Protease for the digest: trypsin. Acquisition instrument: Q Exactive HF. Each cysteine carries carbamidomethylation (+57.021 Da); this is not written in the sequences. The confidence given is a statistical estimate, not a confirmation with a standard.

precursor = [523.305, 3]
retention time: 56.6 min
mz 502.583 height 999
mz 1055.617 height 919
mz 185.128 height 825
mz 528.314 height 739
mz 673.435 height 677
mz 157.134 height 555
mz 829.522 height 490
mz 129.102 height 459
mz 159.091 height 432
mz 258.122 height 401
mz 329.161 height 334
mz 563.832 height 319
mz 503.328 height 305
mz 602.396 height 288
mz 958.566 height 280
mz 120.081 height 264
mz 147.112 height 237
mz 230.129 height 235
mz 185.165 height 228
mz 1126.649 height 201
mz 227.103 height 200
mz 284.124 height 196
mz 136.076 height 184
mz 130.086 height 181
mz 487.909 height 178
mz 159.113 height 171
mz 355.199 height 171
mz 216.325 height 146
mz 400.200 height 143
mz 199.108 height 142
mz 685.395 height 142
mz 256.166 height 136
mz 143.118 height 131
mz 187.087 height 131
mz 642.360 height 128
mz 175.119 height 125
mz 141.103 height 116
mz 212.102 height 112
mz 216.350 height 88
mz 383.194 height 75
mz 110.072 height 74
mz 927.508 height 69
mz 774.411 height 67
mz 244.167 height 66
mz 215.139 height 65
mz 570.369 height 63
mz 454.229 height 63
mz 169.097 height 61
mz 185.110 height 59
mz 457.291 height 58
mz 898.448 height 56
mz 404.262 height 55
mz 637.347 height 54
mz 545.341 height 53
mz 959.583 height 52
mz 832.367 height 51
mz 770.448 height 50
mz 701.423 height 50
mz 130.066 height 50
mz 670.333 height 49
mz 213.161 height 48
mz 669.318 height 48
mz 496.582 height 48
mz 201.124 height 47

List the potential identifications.
#1 IAAWAPEGVAVVTRK (99%)

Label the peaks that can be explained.
129.10 [y1-H2O+]; 130.09 [y1-NH3+]; 141.10 [internal AP-CO]; 147.11 [y1+]; 157.13 [a2+]; 159.09 [immonium W]; 169.10 [internal AP]; 185.13 [b2+]; 199.11 [internal PE-CO]; 201.12 [internal VT]; 227.10 [internal PE]; 230.13 [internal AW-CO]; 256.17 [b3+]; 258.12 [internal AW]; 284.12 [internal PEG]; 329.16 [internal AAW]; 383.19 [internal PEGV]; 400.20 [internal AAWA]; 404.26 [y3+]; 454.23 [internal PEGVA]; 503.33 [y4+]; 528.31 [y10++]; 563.83 [y11++]; 602.40 [y5+]; 673.44 [y6+]; 829.52 [y8+]; 958.57 [y9+]; 1055.62 [y10+]; 1126.65 [y11+]

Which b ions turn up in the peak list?
b2 and b3.

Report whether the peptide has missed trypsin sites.
Count: 1. Location: after R14.

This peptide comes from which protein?
Ribosome biogenesis GTPase YqeH (yqeH, A0AAX1K293), residues 351 to 365.